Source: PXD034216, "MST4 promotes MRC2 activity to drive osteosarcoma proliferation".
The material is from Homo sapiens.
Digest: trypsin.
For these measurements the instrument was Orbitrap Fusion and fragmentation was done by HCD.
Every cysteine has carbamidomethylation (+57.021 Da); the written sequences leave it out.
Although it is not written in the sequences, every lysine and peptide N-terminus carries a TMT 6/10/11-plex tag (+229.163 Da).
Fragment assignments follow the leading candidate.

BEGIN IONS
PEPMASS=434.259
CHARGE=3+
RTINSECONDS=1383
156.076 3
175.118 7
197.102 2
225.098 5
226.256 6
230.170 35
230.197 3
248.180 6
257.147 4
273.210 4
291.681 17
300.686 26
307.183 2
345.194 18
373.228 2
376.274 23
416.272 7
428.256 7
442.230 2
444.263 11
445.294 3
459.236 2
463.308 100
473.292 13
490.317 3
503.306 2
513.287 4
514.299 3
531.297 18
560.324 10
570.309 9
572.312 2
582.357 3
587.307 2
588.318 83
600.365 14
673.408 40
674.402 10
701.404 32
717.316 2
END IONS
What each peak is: 376.274 y1 +K; 463.308 y2 +S; 600.365 y3 +H; 300.686 y3++; 345.194 b1 +D; 444.263 b2 +V; 531.297 b3 +S; 588.318 b4 +G; 701.404 b5 +L; 445.294 y2-H2O; 582.357 y3-H2O; 291.681 y3-H2O++; 513.287 b3-H2O; 570.309 b4-H2O; 416.272 a2; 503.306 a3; 560.324 a4; 673.408 a5; 428.256 p-H2O+++; 197.102 internal-HS-CO; 225.098 internal-HS; 230.170 intact tag
Putative IDs:
#1 DVSGLHSK: 0.99
Monoisotopic mass: 1299.7552 Da | Backbone bonds with an ion: 7 of 7 | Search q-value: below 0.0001 | Source protein: Kinesin-like protein KIF11 (KIF11, P52732) | Organism: Homo sapiens | Precursor neutral mass: 1299.755 Da | Residues the ladder does not order: none